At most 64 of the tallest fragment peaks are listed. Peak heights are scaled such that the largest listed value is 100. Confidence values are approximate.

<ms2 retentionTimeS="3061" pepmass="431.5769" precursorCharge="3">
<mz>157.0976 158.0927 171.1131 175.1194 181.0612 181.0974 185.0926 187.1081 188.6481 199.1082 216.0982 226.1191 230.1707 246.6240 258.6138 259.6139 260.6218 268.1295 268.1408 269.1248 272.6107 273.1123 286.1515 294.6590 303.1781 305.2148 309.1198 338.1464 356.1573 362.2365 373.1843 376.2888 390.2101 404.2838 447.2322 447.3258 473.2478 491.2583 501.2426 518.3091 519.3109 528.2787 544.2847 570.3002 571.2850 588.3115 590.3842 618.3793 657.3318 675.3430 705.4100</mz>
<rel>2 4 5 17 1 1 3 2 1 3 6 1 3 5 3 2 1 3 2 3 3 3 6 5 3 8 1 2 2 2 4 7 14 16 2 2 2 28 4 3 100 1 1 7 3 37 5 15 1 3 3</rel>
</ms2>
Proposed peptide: [TMTpro]-VDVSPTSQR - firm, 99%
Chemical formula: C48[13C]7H94N14[15N]2O19
Theoretical neutral mass: 1291.7057 Da
Error: +2.5 ppm
Intensity explained: 85%
Bonds covered: 8 of 8
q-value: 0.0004
From protein: Aconitate hydratase, mitochondrial (Aco2, Q9ER34)
Position in protein: 556-564
Taxon: Rattus norvegicus
Residues whose order the peaks leave open: none
Peak assignments:
b2 519.3109
y5 588.3115
y4 491.2583
y1 175.1194
b1 404.2838
b3 618.3793
y3 390.2101
intact tag 305.2148
a1 376.2888
y5-H2O 570.3002
y2-NH3 286.1515
SQ internal 216.0982
y5++ 294.6590
a3 590.3842
PT-CO internal 171.1131
y3-NH3 373.1843
y1-NH3 158.0927
y6 675.3430
y5-NH3 571.2850
y2 303.1781
SP internal 185.0926
PT internal 199.1082
b4 705.4100
SP-CO internal 157.0976
VS internal 187.1081
y4-H2O 473.2478
PT-H2O internal 181.0974
y6-H2O 657.3318

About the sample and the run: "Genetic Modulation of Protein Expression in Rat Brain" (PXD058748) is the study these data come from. The sample was sourced from Rattus norvegicus. Conditions of this sample: material: whole brain. Protease used: trypsin. Acquisition: HCD on Orbitrap Fusion.